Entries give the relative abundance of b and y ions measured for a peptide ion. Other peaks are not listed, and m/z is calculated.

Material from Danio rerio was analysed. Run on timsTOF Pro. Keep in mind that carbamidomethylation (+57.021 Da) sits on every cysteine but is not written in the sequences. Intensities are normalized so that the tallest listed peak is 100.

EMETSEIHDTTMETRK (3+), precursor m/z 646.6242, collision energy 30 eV
261.090, 17 "b2"
267.156, 13 "y4^2+"
303.214, 10 "y2"
332.676, 11 "y5^2+"
383.200, 10 "y6^2+"
390.133, 14 "b3"
404.262, 25 "y3"
433.724, 20 "y7^2+"
491.181, 7 "b4"
491.237, 9 "y8^2+"
533.304, 22 "y4"
559.767, 51 "y9^2+"
578.213, 4 "b5"
616.309, 30 "y10^2+"
664.345, 15 "y5"
680.830, 33 "y11^2+"
703.284, 3 "b12^2+"
707.255, 7 "b6"
724.346, 63 "y12^2+"
765.392, 19 "y6"
774.870, 100 "y13^2+"
839.391, 17 "y14^2+"
866.440, 2 "y7"
896.380, 4 "b15^2+"
904.911, 32 "y15^2+"
957.398, 2 "b8"
981.467, 8 "y8"
1072.425, 7 "b9"
1118.526, 6 "y9"
1274.521, 4 "b11"

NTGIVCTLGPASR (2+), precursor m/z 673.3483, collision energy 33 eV
216.098, 23 "b2"
262.151, 6 "y2"
273.119, 18 "b3"
333.188, 12 "y3"
386.203, 31 "b4"
430.241, 29 "y4"
485.272, 26 "b5"
487.262, 94 "y5"
600.346, 24 "y6"
645.302, 13 "b6"
701.394, 33 "y7"
746.350, 13 "b7"
859.434, 2 "b8"
861.425, 80 "y8"
916.456, 9 "b9"
960.493, 100 "y9"
1073.577, 5 "y10"
1130.599, 10 "y11"

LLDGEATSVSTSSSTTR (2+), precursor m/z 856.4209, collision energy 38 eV
227.175, 38 "b2"
276.167, 50 "y2"
342.202, 36 "b3"
399.224, 28 "b4"
464.246, 29 "y4"
528.266, 78 "b5"
551.278, 100 "y5"
599.304, 21 "b6"
638.310, 45 "y6"
700.351, 41 "b7"
739.358, 31 "y7"
826.390, 22 "y8"
886.452, 26 "b9"
925.458, 32 "y9"
973.484, 27 "b10"
1012.491, 47 "y10"
1074.531, 10 "b11"
1113.538, 16 "y11"
1161.563, 29 "b12"
1184.575, 34 "y12"
1313.618, 10 "y13"
1370.639, 17 "y14"

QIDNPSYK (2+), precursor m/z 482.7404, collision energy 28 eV
310.176, 80 "y2"
471.220, 100 "b4"
494.261, 40 "y4"
608.304, 43 "y5"
723.331, 67 "y6"
836.415, 13 "y7"

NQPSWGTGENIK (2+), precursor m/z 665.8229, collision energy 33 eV
243.109, 100 "b2"
340.162, 34 "b3"
374.240, 36 "y3"
427.194, 27 "b4"
503.282, 30 "y4"
560.304, 30 "y5"
613.273, 9 "b5"
661.352, 36 "y6"
670.294, 27 "b6"
718.373, 44 "y7"
828.363, 19 "b8"
904.452, 36 "y8"
991.484, 29 "y9"
1088.537, 72 "y10"

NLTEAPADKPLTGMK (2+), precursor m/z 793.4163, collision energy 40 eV
228.134, 32 "b2"
278.153, 16 "y2"
329.182, 25 "b3"
335.175, 13 "y3"
436.222, 27 "y4"
458.225, 75 "b4"
529.262, 62 "b5"
549.307, 6 "y5"
626.314, 10 "b6"
646.359, 75 "y6"
774.454, 90 "y7"
812.378, 5 "b8"
889.481, 20 "y8"
940.473, 14 "b9"
960.518, 5 "y9"
1057.571, 100 "y10"
1128.608, 25 "y11"
1257.651, 5 "y12"
1308.679, 6 "b13"
1358.698, 5 "y13"

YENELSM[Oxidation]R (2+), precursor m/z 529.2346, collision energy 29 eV
293.113, 17 "b2"
322.154, 8 "y2"
407.156, 18 "b3"
409.186, 52 "y3"
522.270, 26 "y4"
536.199, 13 "b4"
649.283, 20 "b5"
651.313, 48 "y5"
765.356, 100 "y6"
894.399, 20 "y7"

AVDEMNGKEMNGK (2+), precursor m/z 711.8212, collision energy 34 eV
204.134, 36 "y2"
286.140, 87 "b3"
318.177, 7 "y3"
415.182, 100 "b4"
449.218, 47 "y4"
546.223, 35 "b5"
578.260, 34 "y5"
660.266, 24 "b6"
706.355, 7 "y6"
717.287, 24 "b7"
763.377, 51 "y7"
845.382, 36 "b8"
877.420, 33 "y8"
974.425, 20 "b9"
1008.460, 36 "y9"
1105.465, 7 "b10"
1137.503, 30 "y10"
1219.508, 19 "b11"
1252.530, 15 "y11"
1276.530, 7 "b12"

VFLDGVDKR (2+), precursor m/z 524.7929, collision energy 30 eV
247.144, 21 "b2"
303.214, 83 "y2"
360.228, 7 "b3"
418.241, 22 "y3"
475.255, 18 "b4"
517.309, 13 "y4"
532.277, 3 "b5"
574.331, 100 "y5"
689.358, 73 "y6"
802.442, 96 "y7"
949.510, 26 "y8"